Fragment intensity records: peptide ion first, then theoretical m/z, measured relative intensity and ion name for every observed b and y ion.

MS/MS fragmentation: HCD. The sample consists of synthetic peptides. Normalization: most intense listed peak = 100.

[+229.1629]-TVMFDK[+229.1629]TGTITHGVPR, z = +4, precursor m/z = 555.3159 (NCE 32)
175.119	6	y1
272.172	12	y2
283.164	76	y5(2+)
331.218	4	b1
333.688	36	y6(2+)
371.240	7	y3
390.230	6	y7(2+)
428.262	100	y4
430.286	15	b2
440.754	2	y8(2+)
465.947	12	y11(3+)
469.264	2	y9(2+)
504.289	1	y12(3+)
519.788	2	y10(2+)
553.312	2	y13(3+)
561.327	21	b3
565.320	64	y5
590.844	30	b6(2+)
596.992	2	y14(3+)
597.667	8	b12(3+)
616.674	9	b13(3+)
630.015	2	y15(3+)
641.367	13	b7(2+)
649.697	4	b14(3+)
666.368	41	y6
669.878	26	b8(2+)
682.048	3	b15(3+)
708.395	3	b4
720.402	69	b9(2+)
755.931	4	y12(2+)
776.944	33	b10(2+)
779.452	6	y7
823.422	10	b5
827.468	34	b11(2+)
829.465	4	y13(2+)
880.500	2	y8
894.985	2	y14(2+)
895.997	2	b12(2+)
937.521	3	y9
1038.569	1	y10

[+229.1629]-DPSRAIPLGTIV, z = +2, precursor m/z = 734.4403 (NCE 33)
118.086	1	y1
231.170	16	y2
345.197	95	b1
389.239	1	y4
435.256	15	b6(2+)
483.782	6	b7(2+)
540.324	17	b8(2+)
568.835	16	b9(2+)
599.376	23	y6
619.359	94	b10(2+)
675.901	100	b11(2+)
756.420	3	b5
869.504	19	b6
1079.641	5	b8
1123.683	51	y11
1136.662	4	b9
1237.710	9	b10

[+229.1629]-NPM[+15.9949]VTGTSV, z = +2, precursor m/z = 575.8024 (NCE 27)
118.086	11	y1
205.118	100	y2
306.166	11	y3
363.187	5	y4
464.235	16	y5
588.301	37	b3
687.370	89	b4
788.417	74	b5
845.439	37	b6
946.487	58	b7

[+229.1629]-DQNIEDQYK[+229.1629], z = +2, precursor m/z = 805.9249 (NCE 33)
345.197	100	b1
376.276	56	y1
473.256	22	b2
539.339	33	y2
587.299	44	b3
667.398	89	y3
700.383	33	b4
782.425	33	y4
829.425	33	b5
911.467	33	y5
944.452	78	b6
1024.551	11	y6
1072.511	22	b7
1266.653	11	y8

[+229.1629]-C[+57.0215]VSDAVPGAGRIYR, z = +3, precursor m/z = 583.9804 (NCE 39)
175.119	31	y1
332.698	2	y5(2+)
338.182	4	y2
368.217	2	y6(2+)
390.201	23	b1
396.727	1	y7(2+)
445.254	68	y8(2+)
451.266	6	y3
489.269	13	b2
494.788	5	y9(2+)
530.307	43	y10(2+)
576.301	6	b3
587.820	2	y11(2+)
631.336	6	y12(2+)
650.337	5	b11(2+)
664.389	1	y5
680.870	5	y13(2+)
691.328	100	b4
706.880	1	b12(2+)
762.365	59	b5
788.411	5	b13(2+)
792.448	5	y7
861.434	12	b6
889.500	25	y8
988.569	1	y9
1059.606	1	y10

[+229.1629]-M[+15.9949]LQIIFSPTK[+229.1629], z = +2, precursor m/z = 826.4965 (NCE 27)
376.276	40	y1
377.206	52	b1
490.290	32	b2
574.376	93	y3
618.348	50	b3
661.408	75	y4
731.432	61	b4
808.477	100	y5
844.516	50	b5
921.561	63	y6
991.585	20	b6
1034.645	28	y7
1078.617	27	b7
1162.703	18	y8
1275.787	16	y9

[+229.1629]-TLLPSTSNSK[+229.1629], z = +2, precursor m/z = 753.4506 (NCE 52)
331.218	100	b1
376.276	7	y1
444.302	27	b2
463.308	5	y2
557.386	4	b3
577.351	2	y3
664.383	2	y4

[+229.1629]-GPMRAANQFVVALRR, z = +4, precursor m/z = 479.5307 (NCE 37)
175.119	59	y1
222.656	2	y3(2+)
258.174	5	y4(2+)
287.192	15	b1
307.708	11	y5(2+)
336.197	9	b4(2+)
357.243	7	y6(2+)
371.715	4	b5(2+)
407.234	7	b6(2+)
430.777	9	y7(2+)
444.304	7	y3
464.255	35	b7(2+)
494.806	5	y8(2+)
528.285	100	b8(2+)
543.644	3	y14(3+)
551.828	9	y9(2+)
581.001	18	b14(3+)
601.819	57	b9(2+)
614.410	19	y5
622.865	17	y11(2+)
651.353	25	b10(2+)
700.887	7	b11(2+)
713.478	7	y6
736.406	4	b12(2+)
792.948	3	b13(2+)

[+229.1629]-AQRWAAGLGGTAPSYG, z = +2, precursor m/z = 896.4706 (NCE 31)
239.103	30	y2
301.207	15	b1
326.135	15	y3
423.187	100	y4
494.225	15	y5
585.367	5	b3
599.338	15	b10(2+)
649.862	50	b11(2+)
685.381	85	b12(2+)
733.907	15	b13(2+)
777.423	35	b14(2+)
842.483	10	b5
858.955	20	b15(2+)
913.521	5	b6
1083.626	10	b8
1197.669	5	b10
1298.717	10	b11
1369.754	35	b12

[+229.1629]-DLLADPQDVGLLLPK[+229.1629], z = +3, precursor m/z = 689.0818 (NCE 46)
237.168	3	y2(2+)
345.197	16	b1
376.276	28	y1
458.281	22	b2
473.328	78	y2
571.365	28	b3
586.413	8	y3
642.402	22	b4
699.497	3	y4
757.429	100	b5
854.482	2	b6
869.602	1	y6
982.541	2	b7
1097.568	7	b8